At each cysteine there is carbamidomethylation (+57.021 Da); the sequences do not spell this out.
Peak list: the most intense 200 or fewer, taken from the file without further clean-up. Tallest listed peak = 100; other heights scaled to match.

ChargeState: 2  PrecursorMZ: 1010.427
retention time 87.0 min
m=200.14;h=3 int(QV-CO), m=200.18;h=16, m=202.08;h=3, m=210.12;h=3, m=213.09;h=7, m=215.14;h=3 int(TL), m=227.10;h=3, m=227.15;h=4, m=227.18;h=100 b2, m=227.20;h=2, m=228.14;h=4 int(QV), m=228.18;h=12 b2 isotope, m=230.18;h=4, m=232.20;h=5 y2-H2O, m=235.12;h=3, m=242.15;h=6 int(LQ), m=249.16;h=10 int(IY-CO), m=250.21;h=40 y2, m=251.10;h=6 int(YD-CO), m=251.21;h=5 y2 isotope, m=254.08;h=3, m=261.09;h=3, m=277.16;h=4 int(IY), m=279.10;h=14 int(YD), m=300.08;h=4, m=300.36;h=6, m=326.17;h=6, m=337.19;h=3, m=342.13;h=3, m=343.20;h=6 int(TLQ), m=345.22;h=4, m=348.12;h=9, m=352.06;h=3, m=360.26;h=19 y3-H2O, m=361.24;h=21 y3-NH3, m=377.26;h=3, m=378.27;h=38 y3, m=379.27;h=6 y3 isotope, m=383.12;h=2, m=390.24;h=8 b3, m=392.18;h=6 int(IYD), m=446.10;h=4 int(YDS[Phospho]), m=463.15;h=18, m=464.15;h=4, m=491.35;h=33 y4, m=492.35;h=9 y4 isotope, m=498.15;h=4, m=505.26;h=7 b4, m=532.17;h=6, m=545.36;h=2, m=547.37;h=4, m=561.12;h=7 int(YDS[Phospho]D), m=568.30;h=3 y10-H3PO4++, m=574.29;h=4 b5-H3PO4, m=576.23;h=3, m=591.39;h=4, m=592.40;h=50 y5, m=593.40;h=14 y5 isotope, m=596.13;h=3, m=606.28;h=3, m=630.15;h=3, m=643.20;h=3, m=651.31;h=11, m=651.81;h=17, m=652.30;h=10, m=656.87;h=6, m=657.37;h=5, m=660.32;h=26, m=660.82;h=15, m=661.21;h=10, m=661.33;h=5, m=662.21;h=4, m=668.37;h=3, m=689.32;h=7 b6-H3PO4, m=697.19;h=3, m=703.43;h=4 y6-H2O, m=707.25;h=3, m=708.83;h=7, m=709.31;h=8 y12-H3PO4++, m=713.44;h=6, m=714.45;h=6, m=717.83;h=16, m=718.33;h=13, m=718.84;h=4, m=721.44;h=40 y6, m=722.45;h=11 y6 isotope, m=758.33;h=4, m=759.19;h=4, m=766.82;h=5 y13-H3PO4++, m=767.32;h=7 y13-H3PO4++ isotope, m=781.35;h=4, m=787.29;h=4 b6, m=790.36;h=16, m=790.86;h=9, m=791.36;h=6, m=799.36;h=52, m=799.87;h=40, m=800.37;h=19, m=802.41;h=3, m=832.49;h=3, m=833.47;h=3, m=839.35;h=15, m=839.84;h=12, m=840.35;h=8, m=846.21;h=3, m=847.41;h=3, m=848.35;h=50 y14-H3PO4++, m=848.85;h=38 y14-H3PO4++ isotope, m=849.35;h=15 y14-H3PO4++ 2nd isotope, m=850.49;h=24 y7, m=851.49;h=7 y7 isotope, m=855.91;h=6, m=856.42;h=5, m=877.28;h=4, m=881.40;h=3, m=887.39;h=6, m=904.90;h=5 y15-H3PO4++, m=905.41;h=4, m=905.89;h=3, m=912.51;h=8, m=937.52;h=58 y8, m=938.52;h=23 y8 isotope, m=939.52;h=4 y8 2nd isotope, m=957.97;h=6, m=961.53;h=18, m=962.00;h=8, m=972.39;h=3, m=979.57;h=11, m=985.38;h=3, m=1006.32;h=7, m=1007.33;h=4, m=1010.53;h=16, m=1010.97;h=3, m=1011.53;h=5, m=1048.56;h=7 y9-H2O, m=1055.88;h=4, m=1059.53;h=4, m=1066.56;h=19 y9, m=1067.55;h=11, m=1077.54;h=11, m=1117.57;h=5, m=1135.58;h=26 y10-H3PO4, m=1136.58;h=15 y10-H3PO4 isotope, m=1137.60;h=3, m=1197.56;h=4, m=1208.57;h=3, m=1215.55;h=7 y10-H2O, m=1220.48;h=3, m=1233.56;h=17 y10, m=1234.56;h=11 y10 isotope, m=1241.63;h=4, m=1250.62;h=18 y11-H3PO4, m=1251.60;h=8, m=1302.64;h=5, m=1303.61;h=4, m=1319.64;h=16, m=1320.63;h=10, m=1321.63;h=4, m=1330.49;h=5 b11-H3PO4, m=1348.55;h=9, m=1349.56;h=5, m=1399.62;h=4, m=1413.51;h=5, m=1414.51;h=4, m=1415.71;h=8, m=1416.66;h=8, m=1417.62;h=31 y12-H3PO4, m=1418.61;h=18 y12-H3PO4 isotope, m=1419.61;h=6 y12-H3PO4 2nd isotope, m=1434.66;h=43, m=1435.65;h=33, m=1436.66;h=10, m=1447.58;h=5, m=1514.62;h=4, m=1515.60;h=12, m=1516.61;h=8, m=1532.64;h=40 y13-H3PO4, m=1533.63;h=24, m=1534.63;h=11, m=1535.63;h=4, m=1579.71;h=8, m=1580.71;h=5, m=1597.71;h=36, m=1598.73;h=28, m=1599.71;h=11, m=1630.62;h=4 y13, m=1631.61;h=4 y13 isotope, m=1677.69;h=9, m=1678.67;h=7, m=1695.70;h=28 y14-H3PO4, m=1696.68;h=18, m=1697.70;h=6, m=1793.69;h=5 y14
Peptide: IIYDS[Phospho]DS[Phospho]ESEETLQVK[Label:2H(4)], probability 0.99
Mods: phosphorylation on S5, phosphorylation on S7 and a SILAC label on K16 | Formula: C79H124[2H]4N18O39P2 | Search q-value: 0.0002 | Protein match: Replication factor C subunit 1 (RFC1, P35251)

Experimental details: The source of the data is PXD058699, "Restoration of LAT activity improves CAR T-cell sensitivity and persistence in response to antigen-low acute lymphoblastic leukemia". In terms of species, the sample is from Homo sapiens. Enzymatic digestion was performed using trypsin. Fragmentation by HCD; spectra measured on Q Exactive HF-X.